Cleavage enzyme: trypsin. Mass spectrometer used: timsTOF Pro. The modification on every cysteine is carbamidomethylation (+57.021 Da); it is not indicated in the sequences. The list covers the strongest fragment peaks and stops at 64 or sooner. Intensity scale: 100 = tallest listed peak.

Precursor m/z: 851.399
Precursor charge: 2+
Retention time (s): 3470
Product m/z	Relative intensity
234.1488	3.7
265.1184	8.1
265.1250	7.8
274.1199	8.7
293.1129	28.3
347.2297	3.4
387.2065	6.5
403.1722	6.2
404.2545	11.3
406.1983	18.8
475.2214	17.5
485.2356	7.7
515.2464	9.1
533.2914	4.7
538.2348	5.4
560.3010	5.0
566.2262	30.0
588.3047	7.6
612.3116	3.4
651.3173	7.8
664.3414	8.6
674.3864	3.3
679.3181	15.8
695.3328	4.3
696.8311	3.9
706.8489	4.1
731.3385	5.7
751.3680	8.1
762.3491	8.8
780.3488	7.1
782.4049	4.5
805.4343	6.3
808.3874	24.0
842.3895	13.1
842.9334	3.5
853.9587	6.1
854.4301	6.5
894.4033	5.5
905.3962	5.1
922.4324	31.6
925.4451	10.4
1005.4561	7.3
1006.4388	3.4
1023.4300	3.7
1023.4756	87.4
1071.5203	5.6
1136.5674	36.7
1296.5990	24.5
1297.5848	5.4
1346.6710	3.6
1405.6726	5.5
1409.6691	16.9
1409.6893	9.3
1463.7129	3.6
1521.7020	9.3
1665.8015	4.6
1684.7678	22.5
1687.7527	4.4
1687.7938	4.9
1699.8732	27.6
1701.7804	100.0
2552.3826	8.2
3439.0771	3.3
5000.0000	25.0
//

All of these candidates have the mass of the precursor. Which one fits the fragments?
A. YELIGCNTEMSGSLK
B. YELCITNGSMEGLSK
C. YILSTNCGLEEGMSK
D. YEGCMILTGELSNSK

B

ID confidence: 0.99
Assigned peaks: 234.15 -> y(2), 265.12 -> a(2), 293.11 -> b(2), 347.23 -> y(3), 387.21 -> int LCI, 404.25 -> y(4), 406.20 -> b(3), 533.29 -> y(5), 538.23 -> a(4), 566.23 -> b(4), 651.32 -> a(5), 664.34 -> y(6), 679.32 -> b(5), 696.83 -> y(13)-NH3(2+), 751.37 -> y(7), 762.35 -> b(6)-H2O, 780.35 -> b(6), 808.39 -> y(8), 842.39 -> precursor-H2O(2+), 894.40 -> b(7), 905.40 -> y(9)-NH3, 922.43 -> y(9), 1005.46 -> y(10)-H2O, 1006.44 -> y(10)-NH3, 1023.48 -> y(10), 1136.57 -> y(11), 1296.60 -> y(12), 1409.67 -> y(13), 1521.70 -> y(14)-NH3, 1701.78 -> precursor